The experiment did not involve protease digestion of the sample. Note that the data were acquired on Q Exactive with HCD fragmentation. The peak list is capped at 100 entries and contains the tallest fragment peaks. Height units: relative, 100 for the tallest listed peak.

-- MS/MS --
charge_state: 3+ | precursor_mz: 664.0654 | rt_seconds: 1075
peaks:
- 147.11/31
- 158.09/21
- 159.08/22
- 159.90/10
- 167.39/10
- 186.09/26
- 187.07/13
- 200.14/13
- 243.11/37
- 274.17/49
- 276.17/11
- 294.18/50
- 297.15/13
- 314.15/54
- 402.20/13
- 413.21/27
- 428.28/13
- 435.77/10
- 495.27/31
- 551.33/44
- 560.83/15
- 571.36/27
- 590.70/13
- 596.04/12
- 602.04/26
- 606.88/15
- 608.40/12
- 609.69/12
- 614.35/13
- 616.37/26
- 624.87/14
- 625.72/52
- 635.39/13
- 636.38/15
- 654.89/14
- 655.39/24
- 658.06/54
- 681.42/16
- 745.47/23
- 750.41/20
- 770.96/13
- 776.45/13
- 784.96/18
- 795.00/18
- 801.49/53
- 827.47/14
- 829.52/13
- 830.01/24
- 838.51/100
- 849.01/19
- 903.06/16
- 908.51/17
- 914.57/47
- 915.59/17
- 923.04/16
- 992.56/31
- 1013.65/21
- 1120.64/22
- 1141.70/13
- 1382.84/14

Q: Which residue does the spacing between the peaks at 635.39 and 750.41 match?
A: The difference is 115.02, which corresponds to aspartate (D), residue mass 115.03.

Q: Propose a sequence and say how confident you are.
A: DAKSVKIKKNKDNVKFK
Match confidence: 99%
Runners-up: none found

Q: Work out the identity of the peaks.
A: {"838.51": "y14++", "658.06": "parent-H2O+++", "625.72": "y16+++", "294.18": "y2", "147.11": "y1", "992.56": "y8", "602.04": "y15+++", "616.37": "y10-NH3++", "830.01": "y14-NH3++", "745.47": "y12++", "1120.64": "y9", "159.08": "a2", "750.41": "y6", "849.01": "b15++", "795.00": "y13++", "784.96": "b14++", "681.42": "y11++", "560.83": "y9++", "624.87": "y10++", "776.45": "b14-NH3++", "297.15": "b3-H2O", "200.14": "AK internal", "635.39": "y5", "829.52": "y14-H2O++", "402.20": "b4", "187.07": "b2", "428.28": "SVKI internal", "276.17": "y2-H2O", "435.77": "b8++"}